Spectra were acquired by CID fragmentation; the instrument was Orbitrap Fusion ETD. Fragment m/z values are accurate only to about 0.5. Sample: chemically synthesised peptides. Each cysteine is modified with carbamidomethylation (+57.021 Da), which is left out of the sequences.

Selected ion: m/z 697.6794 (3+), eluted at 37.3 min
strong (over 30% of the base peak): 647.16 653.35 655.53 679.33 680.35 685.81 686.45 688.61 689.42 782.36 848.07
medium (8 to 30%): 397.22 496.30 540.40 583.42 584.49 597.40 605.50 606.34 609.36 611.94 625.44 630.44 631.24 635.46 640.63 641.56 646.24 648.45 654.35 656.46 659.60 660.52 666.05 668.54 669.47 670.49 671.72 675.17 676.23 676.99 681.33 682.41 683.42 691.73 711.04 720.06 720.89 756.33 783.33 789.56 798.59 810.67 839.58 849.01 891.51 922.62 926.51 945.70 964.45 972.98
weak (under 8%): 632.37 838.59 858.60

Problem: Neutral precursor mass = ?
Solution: Multiplying (m/z − 1.00728) by 3 gives a neutral mass of 2090.016 Da.

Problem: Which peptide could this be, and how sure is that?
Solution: PHYAAIEPDGNGLM[Oxidation]IVSYK
Estimated confidence: 99%

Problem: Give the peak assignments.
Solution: 397.22 -> y3, 496.30 -> y4, 609.36 -> y5, 756.33 -> y6, 926.51 -> y8, 655.53 -> y12++, 720.06 -> y13++, 653.35 -> b6, 782.36 -> b7, 583.42 -> b11++, 611.94 -> b12++, 668.54 -> b13++, 798.59 -> b15++, 891.51 -> b17++, 972.98 -> b18++, 838.59 -> y16-H2O++, 540.40 -> b5 or y10-H2O++, 654.35 -> b6 13C, 783.33 -> b7 13C